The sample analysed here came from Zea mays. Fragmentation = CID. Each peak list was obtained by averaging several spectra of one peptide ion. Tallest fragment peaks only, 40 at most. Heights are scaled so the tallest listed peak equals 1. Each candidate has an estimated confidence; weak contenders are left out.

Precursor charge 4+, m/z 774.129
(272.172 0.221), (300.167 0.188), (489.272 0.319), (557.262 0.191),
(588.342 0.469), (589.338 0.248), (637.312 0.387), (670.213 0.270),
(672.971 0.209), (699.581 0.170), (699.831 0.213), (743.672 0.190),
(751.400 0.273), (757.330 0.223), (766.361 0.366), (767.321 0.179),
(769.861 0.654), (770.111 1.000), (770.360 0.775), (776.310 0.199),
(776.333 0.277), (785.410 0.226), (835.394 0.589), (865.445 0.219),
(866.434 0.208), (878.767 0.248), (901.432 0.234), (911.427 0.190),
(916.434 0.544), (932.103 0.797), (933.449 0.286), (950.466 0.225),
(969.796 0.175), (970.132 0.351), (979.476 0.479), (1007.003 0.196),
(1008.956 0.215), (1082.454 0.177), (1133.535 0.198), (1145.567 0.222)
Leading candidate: WLC[Carbamidomethyl]NEHELITKPNADGHVNNYVQVSR (90%)
Chemical formula: C134H205N41O42S
What each peak is:
| m/z | ion |
|---|---|
| 489.272 | y4 |
| 588.342 | y5 |
| 751.400 | y6 |
| 865.445 | y7 |
| 979.476 | y8 |
| 835.394 | y15²⁺ |
| 557.262 | y15³⁺ |
| 878.767 | y23³⁺ |
| 932.103 | y24³⁺ |
| 969.796 | y25³⁺ |
| 300.167 | b2 |
| 1082.454 | b8 |
| 911.427 | b15²⁺ |
| 743.672 | b19³⁺ |
| 272.172 | a2 |
| 769.861 | prec-NH3⁴⁺ |
| 589.338 | y5 13C |
| 770.111 | prec-NH3⁴⁺ 13C |
| 770.360 | prec-NH3⁴⁺ 13C2 |
| 866.434 | y7 13C |
| 970.132 | y25³⁺ 13C |